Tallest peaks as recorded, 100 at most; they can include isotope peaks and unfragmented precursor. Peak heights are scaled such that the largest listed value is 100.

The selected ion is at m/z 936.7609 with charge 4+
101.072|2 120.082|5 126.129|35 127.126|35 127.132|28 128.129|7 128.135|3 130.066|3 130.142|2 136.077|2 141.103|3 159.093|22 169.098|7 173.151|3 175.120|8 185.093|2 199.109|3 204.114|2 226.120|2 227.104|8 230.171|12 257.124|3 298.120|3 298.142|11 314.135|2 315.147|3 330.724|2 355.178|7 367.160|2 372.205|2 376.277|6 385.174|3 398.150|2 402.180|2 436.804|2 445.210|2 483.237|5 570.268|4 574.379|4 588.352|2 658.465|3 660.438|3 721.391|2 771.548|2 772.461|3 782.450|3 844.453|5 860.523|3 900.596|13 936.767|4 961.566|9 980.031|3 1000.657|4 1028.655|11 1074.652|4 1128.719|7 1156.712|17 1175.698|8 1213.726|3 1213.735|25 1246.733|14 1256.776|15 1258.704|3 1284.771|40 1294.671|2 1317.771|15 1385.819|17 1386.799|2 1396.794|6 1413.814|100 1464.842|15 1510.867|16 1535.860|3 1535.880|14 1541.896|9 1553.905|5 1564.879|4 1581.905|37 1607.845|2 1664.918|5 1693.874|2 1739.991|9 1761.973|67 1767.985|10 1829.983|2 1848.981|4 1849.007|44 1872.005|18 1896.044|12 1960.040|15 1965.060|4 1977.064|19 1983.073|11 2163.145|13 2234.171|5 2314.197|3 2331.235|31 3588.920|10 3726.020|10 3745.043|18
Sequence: [+229.1629]-AK[+229.1629]LEQQGAEPAWQSPEAFAATITAEQK[+229.1629]R [99%]
Monoisotopic mass: 3743.0251 Da | Error: -2.8 ppm | Intensity explained: 85% | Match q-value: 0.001 | Protein match: Probable extra-cytoplasmic solute receptor (H16_B0766, Q0K361) | Position in protein: 295-322 | Taxon: Cupriavidus necator | Measured neutral mass: 3743.014 Da
What each peak is:
101.072  Q immonium
120.082  F immonium
126.129  tag reporter
127.126  tag reporter
127.132  tag reporter
128.129  tag reporter
128.135  tag reporter
130.142  tag reporter
141.103  internal-PA-CO
159.093  W immonium
169.098  internal-PA
175.120  y1
185.093  internal-SP
199.109  internal-EP-CO
227.104  internal-EP
230.171  intact tag
257.124  internal-QQ
298.142  internal-AEP
314.135  internal-SPE
315.147  internal-WQ
330.724  y3++
355.178  internal-PAW
385.174  internal-SPEA
402.180  internal-WQS
445.210  internal-PEAF
483.237  internal-PAWQ
570.268  internal-PAWQS
588.352  y8++
658.465  b2
660.438  y3
771.548  b3
782.450  b11-H2O++
860.523  y5
900.596  b4
936.767  prec++++
961.566  y6
980.031  y16-H2O++
1000.657  a5
1028.655  b5
1074.652  y7
1128.719  a6
1156.712  b6
1175.698  y8
1213.726  b7
1246.733  y9
1256.776  a8
1284.771  b8
1294.671  y22++
1317.771  y10
1385.819  a9
1396.794  b9-NH3
1413.814  b9
1464.842  y11
1510.867  b10
1535.880  y12
1553.905  a11
1564.879  b11-NH3
1581.905  b11
1664.918  y13
1739.991  a12
1761.973  y14
1767.985  b12
1849.007  y15
1896.044  b13
1960.040  y16-NH3
1965.060  b14-H2O
1977.064  y16
1983.073  b14
2163.145  y17
2234.171  y18
2314.197  y19-NH3
2331.235  y19

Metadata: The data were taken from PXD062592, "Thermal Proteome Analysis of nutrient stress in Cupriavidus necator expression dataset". Material from Cupriavidus necator H16 was analysed. Sample conditions: strain: H16; material: cells. Digestion enzyme: trypsin. Measurements were performed with Q Exactive as the instrument. The software merged each recognised isotope cluster into one peak at charge 1.